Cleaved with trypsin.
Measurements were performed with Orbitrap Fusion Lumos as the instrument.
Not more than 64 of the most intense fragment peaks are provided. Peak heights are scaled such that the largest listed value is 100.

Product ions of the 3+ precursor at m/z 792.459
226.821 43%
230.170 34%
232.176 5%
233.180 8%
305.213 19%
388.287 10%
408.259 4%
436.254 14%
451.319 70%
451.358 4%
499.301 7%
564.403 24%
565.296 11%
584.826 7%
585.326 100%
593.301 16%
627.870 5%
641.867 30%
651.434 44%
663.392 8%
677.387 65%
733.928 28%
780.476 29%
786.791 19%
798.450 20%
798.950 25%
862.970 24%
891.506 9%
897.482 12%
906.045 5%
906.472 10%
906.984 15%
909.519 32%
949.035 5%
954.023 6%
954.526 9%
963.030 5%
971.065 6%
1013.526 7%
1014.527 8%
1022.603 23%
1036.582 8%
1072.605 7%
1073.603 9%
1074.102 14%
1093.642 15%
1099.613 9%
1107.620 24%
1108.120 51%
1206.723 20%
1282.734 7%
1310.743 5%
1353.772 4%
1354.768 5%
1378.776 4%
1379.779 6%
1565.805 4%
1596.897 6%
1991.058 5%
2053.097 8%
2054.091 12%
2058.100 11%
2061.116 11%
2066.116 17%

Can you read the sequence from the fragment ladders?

The precursor has m/z 792.459 and charge 3+, which gives a neutral mass of 2374.355 Da.

The y-ion series, read from the C-terminus, with a start of 19.018 (water plus a proton):
y1 451.319: +432.301 = K(+304.21)
y2 564.403: +113.084 = L/I
y3 651.434: +87.031 = S
y4 780.476: +129.042 = E
y5 909.519: +129.043 = E
y6 1022.603: +113.084 = L/I
y7 1093.642: +71.039 = A
y8 1206.723: +113.081 = L/I
y10 1378.776: +172.053 = possibly D + G
From the final y ion to the whole peptide (MH+): 996.59 = an unresolved gap

b-ion series, N-terminus onward, starting at 1.007 (a proton):
b1 436.254: +435.247 = M with the terminal +304.21
b2 565.296: +129.042 = E
b? 1282.734: +717.438 = an unresolved gap
b? 1353.772: +71.038 = A

Joining the ladders at b 565.296 and y 1378.776: 432.30 = K(+304.21)

These steps get as far as [TMTpro]-MEK[TMTpro]<gap 172.053>LALEESLK[TMTpro], leaving the gaps open. Read L as L or I.

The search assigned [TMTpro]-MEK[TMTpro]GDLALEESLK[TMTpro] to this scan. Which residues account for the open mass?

Gap 172.053 -> GD (172.048)
Whole peptide: calculated 2374.360 Da, measured 2374.355.

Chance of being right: 99%
Fragment ions: 305.21 whole tag, 408.26 a1, 436.25 b1, 451.32 y1, 499.30 b3²⁺, 564.40 y2, 565.30 b2, 585.33 b5²⁺, 641.87 b6²⁺, 651.43 y3, 677.39 b7²⁺, 733.93 b8²⁺, 780.48 y4, 798.45 b9²⁺, 798.95 b9²⁺ iso1, 862.97 b10²⁺, 891.51 y5-H2O, 897.48 b11-H2O²⁺, 906.05 y11²⁺, 909.52 y5, 954.02 b12-H2O²⁺, 954.53 b12-H2O²⁺ iso1, 963.03 b12²⁺, 1022.60 y6, 1093.64 y7, 1206.72 y8, 1282.73 b6, 1353.77 b7, 1354.77 b7 iso1, 1378.78 y10, 1379.78 y10 iso1